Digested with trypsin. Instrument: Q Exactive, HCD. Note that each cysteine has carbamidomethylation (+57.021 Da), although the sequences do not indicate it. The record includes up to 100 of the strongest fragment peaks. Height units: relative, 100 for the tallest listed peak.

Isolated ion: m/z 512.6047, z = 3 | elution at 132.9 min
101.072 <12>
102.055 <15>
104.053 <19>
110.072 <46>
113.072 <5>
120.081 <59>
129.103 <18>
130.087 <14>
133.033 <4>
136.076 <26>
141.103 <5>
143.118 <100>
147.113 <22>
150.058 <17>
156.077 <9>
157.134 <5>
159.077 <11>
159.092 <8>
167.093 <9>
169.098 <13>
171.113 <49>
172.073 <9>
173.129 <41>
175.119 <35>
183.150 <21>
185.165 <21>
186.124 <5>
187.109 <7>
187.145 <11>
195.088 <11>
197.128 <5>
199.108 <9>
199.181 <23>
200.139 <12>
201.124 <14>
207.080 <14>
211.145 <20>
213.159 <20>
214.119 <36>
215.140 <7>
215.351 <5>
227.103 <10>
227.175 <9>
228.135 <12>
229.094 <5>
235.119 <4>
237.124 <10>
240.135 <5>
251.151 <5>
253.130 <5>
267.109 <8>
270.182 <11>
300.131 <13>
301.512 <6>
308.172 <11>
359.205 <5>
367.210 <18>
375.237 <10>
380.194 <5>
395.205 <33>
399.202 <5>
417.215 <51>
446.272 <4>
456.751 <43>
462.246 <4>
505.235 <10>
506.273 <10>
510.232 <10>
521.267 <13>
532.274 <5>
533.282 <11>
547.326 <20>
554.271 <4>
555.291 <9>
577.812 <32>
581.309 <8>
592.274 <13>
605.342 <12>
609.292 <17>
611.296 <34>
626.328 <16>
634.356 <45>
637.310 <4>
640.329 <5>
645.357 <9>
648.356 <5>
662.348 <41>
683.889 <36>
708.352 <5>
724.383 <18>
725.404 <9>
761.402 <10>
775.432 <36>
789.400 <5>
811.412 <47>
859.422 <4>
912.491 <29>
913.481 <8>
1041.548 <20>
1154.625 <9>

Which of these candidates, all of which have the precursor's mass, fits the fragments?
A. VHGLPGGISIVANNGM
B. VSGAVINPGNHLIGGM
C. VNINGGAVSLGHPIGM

Choose C, VNINGGAVSLGHPIGM.

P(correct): 99%
Identified fragments:
104.053,Imm-M
110.072,Imm-H
150.058,y1
186.124,a2
207.080,y2
214.119,b2
228.135,int GAV
229.094,int NGG
300.131,int NGGA
308.172,int LGH
395.205,int SLGH
399.202,int NING
417.215,y4
554.271,y5
555.291,b6
609.292,b7-17
611.296,y6
626.328,b7
724.383,y7
725.404,b8
811.412,y8